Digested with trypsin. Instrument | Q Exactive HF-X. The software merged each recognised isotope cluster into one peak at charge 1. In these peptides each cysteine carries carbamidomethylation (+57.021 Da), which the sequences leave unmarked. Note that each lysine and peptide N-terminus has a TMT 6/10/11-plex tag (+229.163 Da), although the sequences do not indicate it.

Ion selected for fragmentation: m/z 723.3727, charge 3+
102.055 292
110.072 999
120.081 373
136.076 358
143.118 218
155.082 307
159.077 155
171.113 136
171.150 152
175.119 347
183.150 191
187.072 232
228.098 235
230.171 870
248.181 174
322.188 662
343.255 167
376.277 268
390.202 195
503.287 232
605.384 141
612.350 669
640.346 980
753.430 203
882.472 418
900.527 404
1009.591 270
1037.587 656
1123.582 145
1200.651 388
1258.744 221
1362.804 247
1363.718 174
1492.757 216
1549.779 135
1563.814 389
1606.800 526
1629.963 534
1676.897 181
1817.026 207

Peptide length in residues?
A total of 15 residues.

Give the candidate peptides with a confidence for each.
CIHLEYPLLAEYDFR (confident)

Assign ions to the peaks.
175.119	y1
322.188	y2
1123.582	y9
390.202	b1
503.287	b2
640.346	b3
753.430	b4
882.472	b5
612.350	a3
102.055	Imm-E
110.072	Imm-H
120.081	Imm-F
136.076	Imm-Y
230.171	intact tag